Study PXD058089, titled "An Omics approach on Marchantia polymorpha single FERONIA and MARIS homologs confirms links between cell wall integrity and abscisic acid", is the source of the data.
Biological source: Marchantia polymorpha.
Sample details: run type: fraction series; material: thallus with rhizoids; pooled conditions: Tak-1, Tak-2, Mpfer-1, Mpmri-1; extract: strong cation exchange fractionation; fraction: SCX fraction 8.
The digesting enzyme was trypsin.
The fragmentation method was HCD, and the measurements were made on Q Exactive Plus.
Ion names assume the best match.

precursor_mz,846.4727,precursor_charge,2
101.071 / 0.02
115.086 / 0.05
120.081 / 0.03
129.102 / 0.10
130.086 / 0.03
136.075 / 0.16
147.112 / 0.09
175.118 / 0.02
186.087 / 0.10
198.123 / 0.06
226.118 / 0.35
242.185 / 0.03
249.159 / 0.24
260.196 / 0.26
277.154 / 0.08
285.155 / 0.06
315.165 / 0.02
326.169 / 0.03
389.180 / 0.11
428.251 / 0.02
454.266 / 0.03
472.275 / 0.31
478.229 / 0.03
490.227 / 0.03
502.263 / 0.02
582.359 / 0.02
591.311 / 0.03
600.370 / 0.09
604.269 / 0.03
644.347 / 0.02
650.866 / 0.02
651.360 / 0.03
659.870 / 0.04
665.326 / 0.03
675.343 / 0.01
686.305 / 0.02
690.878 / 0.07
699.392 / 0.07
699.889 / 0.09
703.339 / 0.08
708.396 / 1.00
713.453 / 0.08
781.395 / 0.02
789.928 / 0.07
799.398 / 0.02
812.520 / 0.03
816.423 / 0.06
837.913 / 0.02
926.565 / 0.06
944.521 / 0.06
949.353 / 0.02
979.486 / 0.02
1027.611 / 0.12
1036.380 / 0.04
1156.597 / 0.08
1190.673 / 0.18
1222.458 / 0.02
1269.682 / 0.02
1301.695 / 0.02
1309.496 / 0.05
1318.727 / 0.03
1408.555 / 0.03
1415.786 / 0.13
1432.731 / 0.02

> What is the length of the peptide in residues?
14 amino acid residues.

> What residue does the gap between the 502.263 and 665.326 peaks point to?
Observed 163.063, residue mass 163.063, matched to tyrosine (Y).

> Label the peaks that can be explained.
147.112 -> y1; 260.196 -> y2; 472.275 -> y4; 600.370 -> y5; 713.453 -> y6; 812.520 -> y7; 926.565 -> y8; 1027.611 -> y9; 1190.673 -> y10; 1318.727 -> y11; 659.870 -> y11 2+; 1415.786 -> y12; 708.396 -> y12 2+; 789.928 -> y13 2+; 277.154 -> b2; 502.263 -> b4; 665.326 -> b5; 979.486 -> b8; 1432.731 -> b12; 129.102 -> y1-H2O; 130.086 -> y1-NH3; 242.185 -> y2-H2O; 454.266 -> y4-H2O; 582.359 -> y5-H2O; 1301.695 -> y11-NH3; 650.866 -> y11-H2O 2+; 651.360 -> y11-NH3 2+; 699.392 -> y12-H2O 2+; 699.889 -> y12-NH3 2+; 249.159 -> a2; 198.123 -> internal PQ-CO; 226.118 -> internal PQ; 315.165 -> internal TNV; 326.169 -> internal PDL; 389.180 -> internal YPQ; 428.251 -> internal TNVL; 478.229 -> internal YTNV; 490.227 -> internal PQYT; 604.269 -> internal PQYTN; 703.339 -> internal PQYTNV; 101.071 -> Imm-Q; 136.075 -> Imm-Y

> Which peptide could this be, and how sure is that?
  LYPQYTNVLKPDLK | very high, 99%

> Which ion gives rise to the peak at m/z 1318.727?
The peak at m/z 1318.727 is assigned to y11, which represents the last 11 residues (QYTNVLKPDLK), charge 1+.